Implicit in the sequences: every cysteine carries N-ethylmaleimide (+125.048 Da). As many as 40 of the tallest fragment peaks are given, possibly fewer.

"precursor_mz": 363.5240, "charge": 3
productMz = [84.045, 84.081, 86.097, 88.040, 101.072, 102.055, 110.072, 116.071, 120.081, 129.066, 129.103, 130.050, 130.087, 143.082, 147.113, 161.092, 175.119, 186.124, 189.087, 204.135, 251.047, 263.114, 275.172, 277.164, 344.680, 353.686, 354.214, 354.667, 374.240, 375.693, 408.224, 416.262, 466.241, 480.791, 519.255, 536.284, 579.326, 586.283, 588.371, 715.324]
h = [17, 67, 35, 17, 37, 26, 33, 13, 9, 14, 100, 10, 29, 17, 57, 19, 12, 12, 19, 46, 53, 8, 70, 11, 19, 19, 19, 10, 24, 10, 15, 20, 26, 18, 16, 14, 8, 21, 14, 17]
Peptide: KVGEGDEVAGK (prob. 99%)
Elemental formula: C45H77N13O18
Error: -0.7 ppm
Matched intensity: 50%
Bonds covered: 5 of 10
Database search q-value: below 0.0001
From protein: A-kinase anchor protein 200 (Akap200, Q9VLL3)
Location: 18-28
Measured neutral mass: 1087.550 Da
Fragment ions:
147.113	y1+
204.135	y2+
275.172	y3+
374.240	y4+
586.283	b6+
715.324	b7+
129.103	y1-H2O+
130.087	y1-NH3+
186.124	y2-H2O+
84.045	imm E-H2O
84.081	imm K-NH3
88.040	imm D
102.055	imm E

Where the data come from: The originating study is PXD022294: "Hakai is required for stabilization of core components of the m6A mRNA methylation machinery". Sample from Drosophila melanogaster. The sample: strain: S2R+; material: cells; genotype: control knockdown (lacZ dsRNA). The sample was digested using trypsin. Spectra were acquired by HCD fragmentation; the instrument was Q Exactive Plus.